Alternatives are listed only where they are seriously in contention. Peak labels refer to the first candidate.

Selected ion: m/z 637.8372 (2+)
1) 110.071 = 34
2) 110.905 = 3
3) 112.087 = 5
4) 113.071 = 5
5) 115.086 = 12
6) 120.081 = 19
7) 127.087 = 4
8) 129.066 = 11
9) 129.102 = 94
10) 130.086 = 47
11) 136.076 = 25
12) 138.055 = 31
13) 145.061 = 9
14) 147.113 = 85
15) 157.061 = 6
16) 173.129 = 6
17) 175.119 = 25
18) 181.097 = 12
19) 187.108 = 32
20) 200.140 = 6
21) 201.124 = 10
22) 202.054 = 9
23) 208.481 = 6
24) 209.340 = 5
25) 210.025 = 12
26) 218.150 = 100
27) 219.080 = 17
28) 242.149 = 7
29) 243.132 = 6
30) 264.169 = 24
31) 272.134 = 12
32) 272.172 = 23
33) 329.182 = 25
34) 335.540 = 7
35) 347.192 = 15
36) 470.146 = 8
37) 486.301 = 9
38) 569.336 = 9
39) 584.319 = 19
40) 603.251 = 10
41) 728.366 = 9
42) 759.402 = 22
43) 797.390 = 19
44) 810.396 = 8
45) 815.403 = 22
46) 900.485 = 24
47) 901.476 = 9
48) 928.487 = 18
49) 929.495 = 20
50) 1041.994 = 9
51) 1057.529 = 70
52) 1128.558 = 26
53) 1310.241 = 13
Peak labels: [(147.113, "y1"), (218.150, "y2"), (347.192, "y3"), (272.134, "b2"), (584.319, "b5"), (728.366, "b7"), (815.403, "b8"), (928.487, "b9"), (1057.529, "b10"), (1128.558, "b11"), (129.102, "y1-H2O"), (130.086, "y1-NH3"), (200.140, "y2-H2O"), (201.124, "y2-NH3"), (329.182, "y3-H2O"), (797.390, "b8-H2O"), (900.485, "a9"), (145.061, "internal GS"), (242.149, "internal AIG"), (243.132, "internal LE"), (112.087, "imm(R-NH3)"), (929.495, "b9 isotope")]
First choice: RDQAIGSSLEAK
Confidence: near certain
Also possible: -
Modified residues: none
Monoisotopic mass: 1273.6626 Da
Share of listed intensity explained: 61%
Bonds covered: 7 of 11
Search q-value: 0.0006
Protein match: Isoleucine--tRNA ligase (ileS, Q5N1G1)
Location: 839-850

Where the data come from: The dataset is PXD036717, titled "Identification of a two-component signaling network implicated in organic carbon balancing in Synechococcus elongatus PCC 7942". Sample from Synechococcus elongatus PCC 7942 = FACHB-805. The sample: strain: PCC 7942; material: cells; genotype: sucrose export strain (CscB-SPS); extract: streptavidin-enriched biotinylated proteins; comparison: NblS-APEX2 bait versus parent strain without fusion. Proteins were subjected to digestion with trypsin. The experiment used Q Exactive as its mass spectrometer. These are deconvoluted peaks, so an ion of higher charge, the precursor included, can appear at its 1+ m/z.